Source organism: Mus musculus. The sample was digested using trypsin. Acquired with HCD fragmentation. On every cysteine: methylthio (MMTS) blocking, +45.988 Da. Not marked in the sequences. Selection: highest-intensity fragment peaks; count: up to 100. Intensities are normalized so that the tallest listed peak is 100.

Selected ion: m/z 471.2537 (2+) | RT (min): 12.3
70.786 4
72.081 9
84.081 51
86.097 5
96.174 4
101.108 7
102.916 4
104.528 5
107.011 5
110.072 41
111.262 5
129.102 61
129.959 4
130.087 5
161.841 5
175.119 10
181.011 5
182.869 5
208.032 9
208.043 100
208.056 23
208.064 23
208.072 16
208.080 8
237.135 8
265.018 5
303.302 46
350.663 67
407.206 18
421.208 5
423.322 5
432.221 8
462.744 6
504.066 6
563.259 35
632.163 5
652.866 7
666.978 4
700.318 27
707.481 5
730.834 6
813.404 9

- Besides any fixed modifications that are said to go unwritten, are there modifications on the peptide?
  No, none.

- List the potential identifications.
  KLHMQER
Confidence: secure
Alternatives: nothing close

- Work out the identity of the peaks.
  immonium K-17	84.081
immonium L/I	86.097
a1	101.108
immonium H	110.072
y1	175.119
y5^2	350.663
y6^2	407.206
y3	432.221
prec-17^2	462.744
y4	563.259
y5	700.318
y6	813.404